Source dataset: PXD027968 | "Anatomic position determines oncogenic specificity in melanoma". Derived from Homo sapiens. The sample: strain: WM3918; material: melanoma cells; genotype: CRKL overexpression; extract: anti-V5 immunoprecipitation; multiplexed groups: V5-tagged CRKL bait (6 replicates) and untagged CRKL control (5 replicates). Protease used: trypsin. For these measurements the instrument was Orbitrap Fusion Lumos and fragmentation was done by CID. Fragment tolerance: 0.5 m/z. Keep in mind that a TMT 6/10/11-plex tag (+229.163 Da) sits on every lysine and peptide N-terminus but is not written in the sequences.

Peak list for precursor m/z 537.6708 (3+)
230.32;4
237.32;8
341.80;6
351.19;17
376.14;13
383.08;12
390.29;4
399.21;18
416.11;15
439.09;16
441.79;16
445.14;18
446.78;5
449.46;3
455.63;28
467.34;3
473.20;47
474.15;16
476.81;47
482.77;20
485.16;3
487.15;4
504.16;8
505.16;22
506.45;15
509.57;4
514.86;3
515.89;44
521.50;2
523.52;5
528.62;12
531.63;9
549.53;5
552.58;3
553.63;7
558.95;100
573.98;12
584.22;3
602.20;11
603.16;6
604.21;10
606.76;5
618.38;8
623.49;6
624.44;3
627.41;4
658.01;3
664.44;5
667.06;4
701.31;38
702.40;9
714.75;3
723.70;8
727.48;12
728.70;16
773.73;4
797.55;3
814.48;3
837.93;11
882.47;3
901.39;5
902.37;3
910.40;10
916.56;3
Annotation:
376.14 y1 +K
505.16 y2 +E
604.21 y3 +V
701.31 y4 +P
351.19 y4²⁺
814.48 y5 +L
901.39 y6 +S
910.40 b6
455.63 b6²⁺
504.16 b7²⁺ +P
618.38 b9²⁺ +VE
487.15 y2-H2O
531.63 precursor-H2O³⁺
702.40 y4+i
902.37 y6+i
First choice: RNPLSLPVEK [very strong, 99%]
Calculated monoisotopic mass: 1609.9921 Da; Precursor mass error: -1.0 ppm; Backbone bonds with an ion: 6 of 9; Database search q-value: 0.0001; Source protein: Son of sevenless homolog 1 (SOS1, Q07889); Location: 100-109; Observed mass: 1609.991 Da; Residues whose order the peaks leave open: R1-L4